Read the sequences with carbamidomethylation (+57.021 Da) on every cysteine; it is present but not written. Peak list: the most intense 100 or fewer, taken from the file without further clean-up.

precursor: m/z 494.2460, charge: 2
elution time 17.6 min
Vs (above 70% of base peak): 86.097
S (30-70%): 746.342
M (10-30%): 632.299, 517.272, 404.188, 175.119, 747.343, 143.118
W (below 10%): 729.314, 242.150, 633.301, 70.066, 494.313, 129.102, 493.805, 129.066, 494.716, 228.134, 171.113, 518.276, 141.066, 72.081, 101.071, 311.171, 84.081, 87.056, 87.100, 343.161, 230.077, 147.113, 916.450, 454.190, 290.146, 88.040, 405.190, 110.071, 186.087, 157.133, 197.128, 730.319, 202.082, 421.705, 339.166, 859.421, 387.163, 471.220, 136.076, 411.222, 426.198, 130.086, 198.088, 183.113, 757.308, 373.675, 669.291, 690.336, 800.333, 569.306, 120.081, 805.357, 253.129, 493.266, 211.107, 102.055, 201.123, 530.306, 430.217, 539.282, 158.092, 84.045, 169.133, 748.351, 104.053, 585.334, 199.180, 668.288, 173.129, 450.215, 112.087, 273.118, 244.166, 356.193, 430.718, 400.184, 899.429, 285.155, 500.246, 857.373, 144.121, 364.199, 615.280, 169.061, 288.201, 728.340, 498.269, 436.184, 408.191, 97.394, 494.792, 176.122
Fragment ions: immonium L/I at 86.097, immonium N at 87.056, immonium L/I isotope at 87.100, immonium D at 88.040, a(2) at 101.071, immonium R-17 at 112.087, b(2) at 129.066, internal GL-28 at 143.118, internal GL-28 isotope at 144.121, y(1)-17 at 158.092, internal GL at 171.113, y(1) at 175.119, y(1) isotope at 176.122, internal ND-28 at 202.082, internal LN at 228.134, internal ND at 230.077, b(3) at 242.150, y(2)-17 at 273.118, internal GLN at 285.155, y(2) at 290.146, b(4)-17 at 339.166, internal LND at 343.161, b(4) at 356.193, y(6)^2+ at 373.675, y(3)-17 at 387.163, internal GLND at 400.184, y(3) at 404.188, y(3) isotope at 405.190, y(7)-17^2+ at 421.705, y(7)^2+ at 430.217, y(7)^2+ isotope at 430.718, y(8)-17^2+ at 450.215, b(5)-17 at 454.190, b(5) at 471.220, y(4)-17 at 500.246, y(4) at 517.272, y(4) isotope at 518.276, y(5) at 632.299, y(5) isotope at 633.301, y(6)-17 at 729.314, y(6)-17 isotope at 730.319, y(6) at 746.342, y(6) isotope at 747.343, y(6) 2nd isotope at 748.351, y(7) at 859.421, y(8)-17 at 899.429, y(8) at 916.450
Candidate: AGLNDINDR
Estimated probability: 99%
Modified residues: none
Chemical formula: C39H66N14O16
Monoisotopic mass: 986.4781 Da
Matched intensity: 77%
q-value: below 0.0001
Protein's organism: Nezara viridula
Measured neutral mass: 986.477 Da
Stretches of unproven order: none

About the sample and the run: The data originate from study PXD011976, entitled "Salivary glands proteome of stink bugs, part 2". Sample species: Nezara viridula. Salivary glands from four mature females dissected, crushed and sonicated in extraction buffer; reduced, alkylated, cleaned up with a 2D Clean-Up Kit, digested in solution with trypsin; LC-MS/MS on Q Exactive Plus, positive ion mode. The sample: material: salivary glands; sex and stage: mature female; extract: soluble protein extract, trypsin digest. Digestion was done with trypsin. Instrument for these spectra: Q Exactive Plus.